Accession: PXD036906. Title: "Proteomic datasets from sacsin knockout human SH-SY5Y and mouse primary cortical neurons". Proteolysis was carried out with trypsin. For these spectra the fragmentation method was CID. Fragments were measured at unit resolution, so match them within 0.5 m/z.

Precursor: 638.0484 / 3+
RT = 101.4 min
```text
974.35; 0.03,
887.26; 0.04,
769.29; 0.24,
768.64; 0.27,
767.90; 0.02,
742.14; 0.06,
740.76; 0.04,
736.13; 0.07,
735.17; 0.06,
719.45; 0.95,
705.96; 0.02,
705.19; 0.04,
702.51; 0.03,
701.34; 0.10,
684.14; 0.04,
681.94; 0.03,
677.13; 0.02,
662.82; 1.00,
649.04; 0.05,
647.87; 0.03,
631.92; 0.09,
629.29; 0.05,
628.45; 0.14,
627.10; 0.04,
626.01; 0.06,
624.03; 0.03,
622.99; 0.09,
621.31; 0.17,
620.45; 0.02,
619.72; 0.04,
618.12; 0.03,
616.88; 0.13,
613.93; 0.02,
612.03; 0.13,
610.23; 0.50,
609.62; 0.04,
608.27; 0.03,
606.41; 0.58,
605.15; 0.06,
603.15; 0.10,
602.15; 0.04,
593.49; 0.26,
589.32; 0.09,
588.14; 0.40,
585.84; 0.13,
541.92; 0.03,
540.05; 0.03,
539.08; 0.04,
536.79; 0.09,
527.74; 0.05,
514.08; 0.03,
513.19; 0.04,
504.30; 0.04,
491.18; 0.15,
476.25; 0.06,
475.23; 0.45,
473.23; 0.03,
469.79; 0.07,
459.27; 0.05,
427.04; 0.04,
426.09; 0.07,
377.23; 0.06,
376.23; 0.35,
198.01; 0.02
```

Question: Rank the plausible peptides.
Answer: [+229.1629]-FHIDPVSGEIIVK[+229.1629] - almost certain

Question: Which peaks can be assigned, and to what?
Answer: 376.23: y1, 475.23: y2, 588.14: y3, 701.34: y4, 974.35: y7, 585.84: y9++, 469.79: b6++, 513.19: b7++, 541.92: b8++, 606.41: b9++, 662.82: b10++, 719.45: b11++, 769.29: b12++, 631.92: parent-H2O+++, 476.25: y2 M+1, 589.32: y3 M+1, 702.51: y4 M+1

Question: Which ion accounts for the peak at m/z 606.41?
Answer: m/z 606.41 = b9++; the first 9 residues (FHIDPVSGE), charge 2+.

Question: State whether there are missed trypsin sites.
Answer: None.

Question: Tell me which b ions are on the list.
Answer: b6, b7, b8, b9, b10, b11 and b12.